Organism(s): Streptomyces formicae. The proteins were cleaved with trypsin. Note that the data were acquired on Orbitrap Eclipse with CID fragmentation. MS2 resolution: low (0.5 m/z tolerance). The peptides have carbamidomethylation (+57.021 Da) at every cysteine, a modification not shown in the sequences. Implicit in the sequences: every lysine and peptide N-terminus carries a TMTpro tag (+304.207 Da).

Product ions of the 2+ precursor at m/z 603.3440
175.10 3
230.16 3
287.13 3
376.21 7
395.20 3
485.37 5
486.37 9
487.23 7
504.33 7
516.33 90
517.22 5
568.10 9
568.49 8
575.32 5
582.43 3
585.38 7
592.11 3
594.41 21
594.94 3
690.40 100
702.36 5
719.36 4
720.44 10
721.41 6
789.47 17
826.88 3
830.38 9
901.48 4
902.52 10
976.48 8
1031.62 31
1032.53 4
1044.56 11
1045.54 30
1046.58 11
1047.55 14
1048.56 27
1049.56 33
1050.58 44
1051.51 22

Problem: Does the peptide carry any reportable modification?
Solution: No reportable modification.

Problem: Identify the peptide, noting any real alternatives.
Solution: AQADVLER (prob. 0.99)

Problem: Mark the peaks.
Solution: 175.10: y1 +R, 516.33: y4 +VLE, 702.36: y6 +AD, 830.38: y7 +Q, 376.21: b1 +A, 504.33: b2 +Q, 575.32: b3 +A, 690.40: b4 +D, 789.47: b5 +V, 902.52: b6 +L, 1031.62: b7 +E, 287.13: y2-NH3, 486.37: b2-H2O, 594.41: parent-H2O^2, 517.22: y4 13C, 1032.53: b7 13C

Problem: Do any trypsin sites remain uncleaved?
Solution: No site was missed.

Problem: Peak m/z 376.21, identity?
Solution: m/z 376.21 is identified as b1, representing the first residue (A), charge 1+.

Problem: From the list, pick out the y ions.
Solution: y1, y4, y6 and y7.

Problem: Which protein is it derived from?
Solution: Mannose-1-phosphate guanylyltransferase / Phosphomannomutase (KY5_1117c, A0A291Q3S1), residues 228 to 235.